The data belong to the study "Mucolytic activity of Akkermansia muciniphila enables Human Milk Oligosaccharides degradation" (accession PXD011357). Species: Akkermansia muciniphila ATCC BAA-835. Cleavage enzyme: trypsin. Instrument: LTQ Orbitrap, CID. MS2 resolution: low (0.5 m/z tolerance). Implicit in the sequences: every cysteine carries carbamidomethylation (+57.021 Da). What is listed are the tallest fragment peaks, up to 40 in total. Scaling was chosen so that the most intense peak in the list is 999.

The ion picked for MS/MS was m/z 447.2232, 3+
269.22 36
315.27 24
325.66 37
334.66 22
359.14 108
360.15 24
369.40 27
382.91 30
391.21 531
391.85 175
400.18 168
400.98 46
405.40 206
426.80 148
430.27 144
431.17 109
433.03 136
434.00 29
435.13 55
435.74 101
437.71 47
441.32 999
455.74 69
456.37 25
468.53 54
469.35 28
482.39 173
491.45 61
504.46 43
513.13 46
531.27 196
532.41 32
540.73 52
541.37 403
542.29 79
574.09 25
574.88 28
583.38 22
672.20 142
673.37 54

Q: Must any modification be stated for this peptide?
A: None to report.

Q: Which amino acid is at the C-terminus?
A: Residue: arginine (R).

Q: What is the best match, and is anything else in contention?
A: TGRPEMHTAPSR [very strong, 99%]

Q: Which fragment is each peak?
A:
315.27 b3
334.66 y6++
359.14 y3
360.15 y3 iso1
391.21 y7-H2O++
400.18 y7++
405.40 b7++
430.27 y4
441.32 p-H2O+++
482.39 b9-H2O++
531.27 y5
532.41 y5 iso1
541.37 b5
542.29 b5 iso1
672.20 b6
673.37 b6 iso1

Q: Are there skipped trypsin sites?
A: Zero.

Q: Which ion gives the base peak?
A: Peak at m/z 441.32, assigned p-H2O+++: the whole peptide after loss of water.

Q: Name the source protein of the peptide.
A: AsmA-like C-terminal domain-containing protein (Amuc_1639, B2UM15), residues 495 to 506.

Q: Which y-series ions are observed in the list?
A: y3, y4, y5, y6 and y7.